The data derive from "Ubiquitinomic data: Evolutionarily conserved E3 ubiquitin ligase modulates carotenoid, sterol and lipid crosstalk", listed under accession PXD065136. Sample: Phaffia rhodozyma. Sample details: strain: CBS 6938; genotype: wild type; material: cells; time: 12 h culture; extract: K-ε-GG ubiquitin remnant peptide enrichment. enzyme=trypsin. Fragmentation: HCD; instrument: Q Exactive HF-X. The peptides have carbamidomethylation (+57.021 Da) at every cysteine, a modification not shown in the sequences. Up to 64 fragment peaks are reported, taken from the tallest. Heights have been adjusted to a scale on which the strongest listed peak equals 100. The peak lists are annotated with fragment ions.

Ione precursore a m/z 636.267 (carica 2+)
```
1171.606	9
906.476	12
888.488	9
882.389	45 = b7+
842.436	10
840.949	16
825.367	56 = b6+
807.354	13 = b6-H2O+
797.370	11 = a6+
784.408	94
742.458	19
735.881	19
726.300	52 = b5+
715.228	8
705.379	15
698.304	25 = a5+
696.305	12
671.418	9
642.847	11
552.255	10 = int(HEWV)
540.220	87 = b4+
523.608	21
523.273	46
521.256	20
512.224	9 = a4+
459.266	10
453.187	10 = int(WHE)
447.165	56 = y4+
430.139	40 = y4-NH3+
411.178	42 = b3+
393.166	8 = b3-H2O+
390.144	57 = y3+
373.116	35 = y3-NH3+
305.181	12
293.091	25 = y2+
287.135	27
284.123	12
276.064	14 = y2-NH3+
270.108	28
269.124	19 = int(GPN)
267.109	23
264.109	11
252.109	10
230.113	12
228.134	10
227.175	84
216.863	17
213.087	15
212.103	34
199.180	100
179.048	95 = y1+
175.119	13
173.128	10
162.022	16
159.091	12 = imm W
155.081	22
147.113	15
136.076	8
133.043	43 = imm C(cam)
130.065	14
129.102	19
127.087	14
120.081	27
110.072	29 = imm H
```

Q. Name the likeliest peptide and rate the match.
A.
- SWHEWVGPNC (0.99)

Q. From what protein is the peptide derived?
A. Ammonium-dependent carbamoyl phosphate synthetase (A0A0F7ST74), residues 1149 to 1158.

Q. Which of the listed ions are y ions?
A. y1, y2, y3 and y4.